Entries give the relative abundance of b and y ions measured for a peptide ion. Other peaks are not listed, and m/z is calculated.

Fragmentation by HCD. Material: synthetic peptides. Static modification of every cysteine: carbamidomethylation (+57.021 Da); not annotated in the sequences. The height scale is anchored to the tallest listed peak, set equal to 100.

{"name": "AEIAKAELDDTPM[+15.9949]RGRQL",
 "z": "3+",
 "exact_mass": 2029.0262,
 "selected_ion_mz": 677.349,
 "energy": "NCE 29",
 "mass_to_charge": [201.087,314.171,385.208,487.764,545.277,584.340,602.791,659.333,713.383,723.854,759.372,823.420,858.939,915.481,941.494,1056.521],
 "I": [62,52,19,100,33,10,5,19,5,29,100,57,67,24,10,19],
 "annotation": ["b2","b3","b4","y8++","y9++","b6","y10++","y11++","b7","y12++","y13++","y14++","y15++","y16++","b9","b10"]}

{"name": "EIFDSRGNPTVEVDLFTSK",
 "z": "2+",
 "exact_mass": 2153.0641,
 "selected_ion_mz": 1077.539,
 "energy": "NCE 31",
 "mass_to_charge": [147.113,234.145,243.134,335.193,482.261,595.345,673.323,710.372,722.857,748.362,780.370,809.440,825.428,836.912,919.427,938.483,956.476,1013.018,1037.551,1117.527,1216.596,1235.652,1345.638,1444.707,1559.734,1672.818],
 "I": [27,73,13,100,73,87,27,40,7,13,33,27,80,7,60,40,7,7,7,13,40,20,27,13,40,13],
 "annotation": ["y1","y2","b2","y3","y4","y5","b12++","y6","b13++","b6","b14++","y7","y15++","b15++","b8","y8","y17++","y18++","y9","b10","b11","y11","b12","b13","b14","b15"]}

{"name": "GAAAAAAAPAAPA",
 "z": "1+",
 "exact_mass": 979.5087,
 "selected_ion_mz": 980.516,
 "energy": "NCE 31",
 "mass_to_charge": [187.108,200.103,258.145,271.140,342.177,413.214,426.235,484.251,497.272,555.289,652.341,723.378,794.416],
 "I": [43,4,17,18,35,79,45,100,9,37,21,19,7],
 "annotation": ["y2","b3","y3","b4","b5","b6","y5","b7","y6","b8","b9","b10","b11"]}

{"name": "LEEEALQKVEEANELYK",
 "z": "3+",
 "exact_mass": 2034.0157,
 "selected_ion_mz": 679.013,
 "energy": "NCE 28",
 "mass_to_charge": [147.113,243.134,310.176,372.177,423.260,552.303,572.256,585.306,611.819,666.346,675.849,685.340,732.391,737.383,767.909,813.399,832.430,866.425,896.952,961.473,995.468,1094.536,1222.631],
 "I": [10,43,11,8,2,2,2,2,7,6,7,3,12,9,25,3,24,13,100,27,24,12,6],
 "annotation": ["y1","b2","y2","b3","y3","y4","b5","b10++","y10++","y5","y11++","b6","y12++","y6","y13++","b7","y14++","y7","y15++","y16++","y8","y9","y10"]}

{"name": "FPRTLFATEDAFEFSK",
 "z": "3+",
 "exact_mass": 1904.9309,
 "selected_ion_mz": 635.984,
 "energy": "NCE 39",
 "mass_to_charge": [147.113,201.118,234.145,245.128,251.642,308.184,381.213,381.719,401.230,502.277,510.256,615.361,657.324,728.361,762.430,833.467,843.388,934.515,972.431,1063.557,1073.479,1144.516,1178.584],
 "I": [53,8,86,7,2,6,96,2,13,23,46,100,42,35,86,62,45,14,14,4,7,4,9],
 "annotation": ["y1","b3++","y2","b2","b4++","b5++","y3","b6++","b3","b4","y4","b5","y5","y6","b6","b7","y7","b8","y8","b9","y9","y10","b10"]}